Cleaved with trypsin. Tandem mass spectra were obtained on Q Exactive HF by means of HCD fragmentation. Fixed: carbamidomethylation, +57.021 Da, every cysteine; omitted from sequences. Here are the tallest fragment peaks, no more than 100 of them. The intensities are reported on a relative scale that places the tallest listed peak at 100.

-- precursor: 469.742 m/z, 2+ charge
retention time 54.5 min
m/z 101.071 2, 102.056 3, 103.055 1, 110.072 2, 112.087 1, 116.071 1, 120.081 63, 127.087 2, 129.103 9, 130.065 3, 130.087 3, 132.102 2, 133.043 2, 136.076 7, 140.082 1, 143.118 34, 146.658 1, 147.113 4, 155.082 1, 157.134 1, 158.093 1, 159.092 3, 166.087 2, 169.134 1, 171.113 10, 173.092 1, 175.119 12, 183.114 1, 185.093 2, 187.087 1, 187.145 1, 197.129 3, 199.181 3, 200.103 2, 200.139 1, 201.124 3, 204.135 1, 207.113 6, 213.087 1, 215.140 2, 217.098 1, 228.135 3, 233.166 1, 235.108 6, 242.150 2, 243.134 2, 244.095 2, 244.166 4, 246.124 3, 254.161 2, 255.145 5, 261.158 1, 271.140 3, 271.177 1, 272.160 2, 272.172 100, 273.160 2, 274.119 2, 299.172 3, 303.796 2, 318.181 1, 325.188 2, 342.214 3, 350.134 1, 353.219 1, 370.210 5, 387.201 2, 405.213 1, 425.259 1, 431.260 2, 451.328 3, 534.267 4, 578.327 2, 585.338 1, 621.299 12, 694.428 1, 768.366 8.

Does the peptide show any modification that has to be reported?
None to report.

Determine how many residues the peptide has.
A total of 8 residues.

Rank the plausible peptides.
GLFSFDPR
Est. probability: 99%

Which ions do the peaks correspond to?
| m/z | ion |
|---|---|
| 112.087 | R-NH3 immonium |
| 120.081 | F immonium |
| 143.118 | a2 |
| 158.093 | y1-NH3 |
| 171.113 | b2 |
| 175.119 | y1 |
| 185.093 | int. DP-CO |
| 207.113 | int. FS-CO |
| 213.087 | int. DP |
| 217.098 | int. FS-H2O |
| 233.166 | int. LF-CO |
| 235.108 | int. FS |
| 254.161 | y2-H2O |
| 255.145 | y2-NH3 |
| 261.158 | int. LF |
| 272.172 | y2 |
| 318.181 | b3 |
| 350.134 | int. SFD |
| 387.201 | y3 |
| 405.213 | b4 |
| 534.267 | y4 |
| 621.299 | y5 |
| 768.366 | y6 |

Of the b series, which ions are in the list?
b2, b3 and b4.